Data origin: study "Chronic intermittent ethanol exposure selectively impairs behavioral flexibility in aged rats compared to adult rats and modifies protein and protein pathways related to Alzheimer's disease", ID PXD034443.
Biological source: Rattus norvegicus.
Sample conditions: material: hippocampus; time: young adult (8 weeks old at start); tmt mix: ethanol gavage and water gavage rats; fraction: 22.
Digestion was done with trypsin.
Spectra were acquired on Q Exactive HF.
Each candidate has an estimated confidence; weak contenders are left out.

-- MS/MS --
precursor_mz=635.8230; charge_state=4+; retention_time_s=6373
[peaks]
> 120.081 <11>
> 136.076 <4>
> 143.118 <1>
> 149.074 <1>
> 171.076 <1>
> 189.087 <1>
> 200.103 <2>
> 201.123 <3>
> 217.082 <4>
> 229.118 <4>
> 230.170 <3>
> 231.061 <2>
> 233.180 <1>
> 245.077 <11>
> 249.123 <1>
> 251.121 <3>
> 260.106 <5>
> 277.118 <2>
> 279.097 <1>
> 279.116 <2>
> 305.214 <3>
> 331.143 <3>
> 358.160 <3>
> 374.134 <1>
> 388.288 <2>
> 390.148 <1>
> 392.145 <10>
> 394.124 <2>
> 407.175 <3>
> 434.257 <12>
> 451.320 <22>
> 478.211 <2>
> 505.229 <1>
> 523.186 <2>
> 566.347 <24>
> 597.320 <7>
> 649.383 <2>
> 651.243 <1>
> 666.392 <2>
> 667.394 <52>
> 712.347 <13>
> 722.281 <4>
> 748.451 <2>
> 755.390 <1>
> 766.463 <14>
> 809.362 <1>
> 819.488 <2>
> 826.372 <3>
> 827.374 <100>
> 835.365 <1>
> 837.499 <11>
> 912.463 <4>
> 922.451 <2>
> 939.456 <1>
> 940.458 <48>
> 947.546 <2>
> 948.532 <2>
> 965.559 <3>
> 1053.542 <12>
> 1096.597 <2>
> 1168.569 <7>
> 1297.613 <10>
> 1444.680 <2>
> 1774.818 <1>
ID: [+304.2071]-EYDDLLDEFMQAVTDK[+304.2071]
Match probability: 99%
PTMs: a TMTpro tag on the N-terminus and a TMTpro tag on K16
Calculated monoisotopic mass: 2539.2649 Da
Mass error: -0.8 ppm
Share of listed intensity explained: 95%
Bond coverage: 15 of 15
Neutral mass: 2539.263 Da
Order not fixed by the main ion series: none
Fragment ions: 120.081: imm(F), 136.076: imm(Y), 189.087: internal-TD-CO, 200.103: internal-QA, 201.123: internal-VT, 217.082: internal-TD, 229.118: internal-DL, 231.061: internal-DD, 245.077: internal-DE, 249.123: internal-EF-CO, 251.121: internal-FM-CO, 260.106: internal-MQ, 277.118: internal-EF, 279.097: internal-YD, 279.116: internal-FM, 305.214: whole tag, 331.143: internal-MQA, 358.160: internal-LDE, 374.134: internal-DEF-H2O, 392.145: internal-DEF, 394.124: internal-YDD, 407.175: internal-FMQ, 434.257: b1, 451.320: y1, 478.211: internal-FMQA, 505.229: internal-LDEF, 523.186: internal-DEFM, 566.347: y2, 597.320: b2, 649.383: y3-H2O, 667.394: y3, 712.347: b3, 748.451: y4-H2O, 766.463: y4, 809.362: b4-H2O, 819.488: y5-H2O, 827.374: b4, 837.499: y5, 912.463: a5, 922.451: b5-H2O, 940.458: b5, 947.546: y6-H2O, 948.532: y6-NH3, 965.559: y6, 1053.542: b6, 1096.597: y7, 1168.569: b7, 1297.613: b8, 1444.680: b9, 1774.818: b12